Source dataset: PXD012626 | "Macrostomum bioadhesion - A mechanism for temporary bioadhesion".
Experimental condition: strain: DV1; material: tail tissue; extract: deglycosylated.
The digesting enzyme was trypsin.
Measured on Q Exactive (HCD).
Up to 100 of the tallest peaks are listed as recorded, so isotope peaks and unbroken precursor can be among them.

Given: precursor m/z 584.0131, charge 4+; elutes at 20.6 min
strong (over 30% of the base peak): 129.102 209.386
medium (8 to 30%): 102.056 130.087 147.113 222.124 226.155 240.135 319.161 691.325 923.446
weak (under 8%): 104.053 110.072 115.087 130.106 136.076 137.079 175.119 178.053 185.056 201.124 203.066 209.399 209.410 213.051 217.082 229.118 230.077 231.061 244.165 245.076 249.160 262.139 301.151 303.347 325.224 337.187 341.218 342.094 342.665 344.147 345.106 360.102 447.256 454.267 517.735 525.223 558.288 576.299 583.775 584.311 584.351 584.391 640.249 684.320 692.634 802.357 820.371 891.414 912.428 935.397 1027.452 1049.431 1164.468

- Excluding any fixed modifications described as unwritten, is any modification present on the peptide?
  No, there is none to report.

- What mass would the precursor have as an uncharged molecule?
  The expression (m/z − 1.00728) × 4 evaluates to 2332.023 Da.

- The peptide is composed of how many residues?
  The peptide is 20 residues long.

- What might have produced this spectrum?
  EKPKVEDDLDDNDEDEKGDK
Conf.: 98%
Other possibilities: nothing close

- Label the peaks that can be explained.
  y1-H2O = 129.102; b2-H2O = 240.135; y3 = 319.161; y1 = 147.113; a1 = 102.056; y6 = 691.325; y1-NH3 = 130.087; b8-H2O = 923.446; y8 = 935.397; y7 = 820.371; internal-PKVEDD = 684.320; internal-PKV = 325.224; y11++ = 640.249; y4 = 447.256; y5 = 576.299; y1-H2O M+1 = 130.106; b18-H2O++ = 1027.452; y9 = 1049.431; y5-H2O = 558.288; y2 = 262.139; y3-H2O = 301.151; internal-PKVE = 454.267; internal-EDD-H2O = 342.094; y9++ = 525.223; y7-H2O = 802.357; y18+++ = 692.634; y10 = 1164.468; internal-DDN = 345.106; internal-EDD = 360.102; b3-H2O = 337.187; internal-VED = 344.147

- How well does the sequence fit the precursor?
  With a calculated m/z of 584.0120, the error comes to +1.8 ppm.

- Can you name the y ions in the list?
  y1, y2, y3, y4, y5, y6, y7, y8, y9, y10, y11 and y18.

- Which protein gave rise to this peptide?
  Heat shock protein 90 (hsp90, A0A0M4HFL9), residues 241 to 260 (not unique: other genes encoding it, 2).

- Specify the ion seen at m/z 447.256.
  The peak at m/z 447.256 is assigned to y4, which represents the last 4 residues (KGDK), charge 1+.